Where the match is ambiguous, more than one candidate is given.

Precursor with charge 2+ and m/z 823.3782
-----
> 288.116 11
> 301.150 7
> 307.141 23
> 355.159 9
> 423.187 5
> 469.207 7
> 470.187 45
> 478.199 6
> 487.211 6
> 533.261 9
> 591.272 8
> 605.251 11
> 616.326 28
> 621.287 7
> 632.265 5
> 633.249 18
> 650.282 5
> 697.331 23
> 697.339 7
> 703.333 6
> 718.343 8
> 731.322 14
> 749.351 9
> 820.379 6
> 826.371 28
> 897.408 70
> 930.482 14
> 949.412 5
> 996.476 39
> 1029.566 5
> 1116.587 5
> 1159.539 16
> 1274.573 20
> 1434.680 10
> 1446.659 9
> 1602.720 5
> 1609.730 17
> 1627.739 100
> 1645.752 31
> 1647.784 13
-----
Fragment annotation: y2 +C(cam)K (307.14), y5 +YNI (697.33), y6 +E (826.37), y7 +A (897.41), y8 +V (996.48), y9 +Y (1159.54), y10 +D (1274.57), y12 +TA (1446.66), b3 +QAT (301.15), b5 +AD (487.21), b6 +Y (650.28), b7 +V (749.35), b8 +A (820.38), b9 +E (949.41), b4-NH3 (355.16), b5-H2O (469.21), b5-NH3 (470.19), b6-H2O (632.27), b6-NH3 (633.25), b7-H2O (731.32), p (1645.75), int. TAD (288.12)
Putative IDs:
  QATADYVAEYNIC(cam)K (99%)
Elemental formula: C71H108N18O25S
Calculated mass: 1644.7454 Da
Bond coverage: 9 of 13
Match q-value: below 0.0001
Observed mass: 1644.742 Da

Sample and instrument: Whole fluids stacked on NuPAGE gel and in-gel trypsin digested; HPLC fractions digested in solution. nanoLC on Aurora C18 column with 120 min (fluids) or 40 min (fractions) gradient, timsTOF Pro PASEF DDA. The peptides result from digestion with trypsin. Data were collected on timsTOF Pro.